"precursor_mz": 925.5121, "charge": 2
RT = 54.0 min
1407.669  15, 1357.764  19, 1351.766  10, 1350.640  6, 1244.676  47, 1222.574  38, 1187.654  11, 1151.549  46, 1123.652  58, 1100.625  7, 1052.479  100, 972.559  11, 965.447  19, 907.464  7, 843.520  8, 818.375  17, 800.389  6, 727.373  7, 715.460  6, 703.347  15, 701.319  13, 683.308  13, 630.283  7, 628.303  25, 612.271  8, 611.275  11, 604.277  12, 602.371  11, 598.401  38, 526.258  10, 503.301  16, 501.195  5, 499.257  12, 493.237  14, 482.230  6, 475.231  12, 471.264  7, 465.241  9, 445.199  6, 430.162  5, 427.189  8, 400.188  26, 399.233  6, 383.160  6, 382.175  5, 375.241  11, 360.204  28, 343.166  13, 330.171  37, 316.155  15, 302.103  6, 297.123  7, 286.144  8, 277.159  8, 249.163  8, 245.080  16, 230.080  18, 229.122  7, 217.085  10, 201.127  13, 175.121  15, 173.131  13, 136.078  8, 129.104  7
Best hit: (cam)-GDLGVEVPAEEVPIIQK
Match confidence: speculative
Also possible: GD(cam)LGVEVPAEEVPIIQK, speculative
The fragments leave the site open.
Observed mass: 1849.010 Da
Peak identities, assuming the first:
1407.669  15 <?>, 1357.764  19 <?>, 1351.766  10 <y12>, 1350.640  6 <?>, 1244.676  47 <?>, 1222.574  38 <?>, 1187.654  11 <?>, 1151.549  46 <?>, 1123.652  58 <y10>, 1100.625  7 <?>, 1052.479  100 <?>, 972.559  11 <?>, 965.447  19 <?>, 907.464  7 <?>, 843.520  8 <?>, 818.375  17 <?>, 800.389  6 <?>, 727.373  7 <b7>, 715.460  6 <?>, 703.347  15 <?>, 701.319  13 <?>, 683.308  13 <?>, 630.283  7 <?>, 628.303  25 <b6>, 612.271  8 <?>, 611.275  11 <?>, 604.277  12 <?>, 602.371  11 <?>, 598.401  38 <y5>, 526.258  10 <internal PAEEV>, 503.301  16 <?>, 501.195  5 <?>, 499.257  12 <b5>, 493.237  14 <?>, 482.230  6 <?>, 475.231  12 <?>, 471.264  7 <a5>, 465.241  9 <?>, 445.199  6 <?>, 430.162  5 <?>, 427.189  8 <internal PAEE>, 400.188  26 <b4>, 399.233  6 <?>, 383.160  6 <?>, 382.175  5 <b4-H2O>, 375.241  11 <?>, 360.204  28 <?>, 343.166  13 <b3>, 330.171  37 <?>, 316.155  15 <?>, 302.103  6 <?>, 297.123  7 <?>, 286.144  8 <internal DLG>, 277.159  8 <?>, 249.163  8 <?>, 245.080  16 <?>, 230.080  18 <b2>, 229.122  7 <?>, 217.085  10 <?>, 201.127  13 <?>, 175.121  15 <?>, 173.131  13 <?>, 136.078  8 <?>, 129.104  7 <y1-H2O>

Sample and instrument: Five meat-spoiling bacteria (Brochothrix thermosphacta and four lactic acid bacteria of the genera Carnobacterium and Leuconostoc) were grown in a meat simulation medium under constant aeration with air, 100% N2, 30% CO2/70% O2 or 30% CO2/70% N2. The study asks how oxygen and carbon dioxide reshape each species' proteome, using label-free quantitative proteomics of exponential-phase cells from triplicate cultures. The peptides result from digestion with trypsin. MS instrument: Q Exactive HF-X | fragmentation: HCD.